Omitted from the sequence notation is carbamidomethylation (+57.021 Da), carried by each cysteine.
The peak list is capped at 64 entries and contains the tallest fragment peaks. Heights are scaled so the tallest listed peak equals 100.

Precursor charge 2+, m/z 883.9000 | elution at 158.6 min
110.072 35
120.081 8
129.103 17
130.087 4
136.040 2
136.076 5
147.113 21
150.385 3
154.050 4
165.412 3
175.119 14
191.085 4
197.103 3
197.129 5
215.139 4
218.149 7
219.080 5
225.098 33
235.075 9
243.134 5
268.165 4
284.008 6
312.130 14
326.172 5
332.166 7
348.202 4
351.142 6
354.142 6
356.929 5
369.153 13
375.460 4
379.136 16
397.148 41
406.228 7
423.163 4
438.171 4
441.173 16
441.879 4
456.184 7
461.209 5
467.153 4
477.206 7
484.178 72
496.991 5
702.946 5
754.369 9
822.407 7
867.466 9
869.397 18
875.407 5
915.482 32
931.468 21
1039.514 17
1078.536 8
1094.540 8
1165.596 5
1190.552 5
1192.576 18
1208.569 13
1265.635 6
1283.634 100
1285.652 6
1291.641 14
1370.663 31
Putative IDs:
  [Carbamyl]-ESHSPFGLDSFNSTAK - near certain, 99%
PTMs: carbamylation on the N-terminus
Elemental formula: C76H111N21O28
Theoretical neutral mass: 1765.7907 Da
Precursor error: -3.0 ppm
Intensity explained: 61%
Backbone bonds with an ion: 8 of 15
Species: Homo sapiens
Neutral mass: 1765.785 Da
Identified fragments:
ion	m/z
imm. H	110.072
imm. F	120.081
y1-H2O	129.103
y1-NH3	130.087
y1	147.113
int(SH-CO)	197.103
y2	218.149
int(SH)	225.098
int(SHS)	312.130
a3	369.153
b3-H2O	379.136
b3	397.148
y4	406.228
a4	456.184
b4	484.178
y7	754.369
y8	869.397
parent-NH3++	875.407
y10	1039.514
y12-H2O	1265.635
y12	1283.634
y13	1370.663

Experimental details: The sample was prepared from Homo sapiens. Experimental condition: strain: HEK293T; material: cells; method: Q Exactive, data-dependent MS/MS. Protease for the digest: trypsin. Acquired with HCD fragmentation.